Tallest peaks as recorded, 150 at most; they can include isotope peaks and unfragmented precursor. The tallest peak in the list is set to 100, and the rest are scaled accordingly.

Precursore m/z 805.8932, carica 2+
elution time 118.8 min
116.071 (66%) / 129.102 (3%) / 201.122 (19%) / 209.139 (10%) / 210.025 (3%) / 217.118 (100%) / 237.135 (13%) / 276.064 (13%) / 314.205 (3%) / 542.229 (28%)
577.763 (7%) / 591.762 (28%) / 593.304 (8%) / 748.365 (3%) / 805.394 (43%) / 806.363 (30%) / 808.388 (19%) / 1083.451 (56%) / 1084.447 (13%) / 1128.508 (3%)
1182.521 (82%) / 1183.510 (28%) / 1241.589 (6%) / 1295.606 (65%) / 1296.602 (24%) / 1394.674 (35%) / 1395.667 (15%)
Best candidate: HVLNESQC[Carbamidomethyl]DVLVTP - near certain
Theoretical neutral mass: 1609.7770 Da
Intensity explained: 83%
Backbone bonds with an ion: 8 of 13
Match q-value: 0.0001
Peak labels: 116.071 y1, 201.122 internal-VT, 209.139 a2, 217.118 y2, 237.135 b2, 276.064 internal-C[Carbamidomethyl]D, 314.205 internal-LVT, 542.229 b9²⁺, 591.762 b10²⁺, 593.304 b5, 748.365 b13²⁺, 808.388 b7, 1083.451 b9, 1084.447 b9 iso1, 1182.521 b10, 1295.606 b11, 1296.602 b11 iso1, 1394.674 b12, 1395.667 b12 iso1

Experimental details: The origin of the sample is Pseudomonas putida KT2440. Sample details: strain: PaW85 (KT2440 isogenic); material: whole cells; genotype: wild type; medium: M9 glucose + casamino acids; time: mid-log phase. Digestion enzyme: trypsin. Instrument = LTQ Orbitrap XL.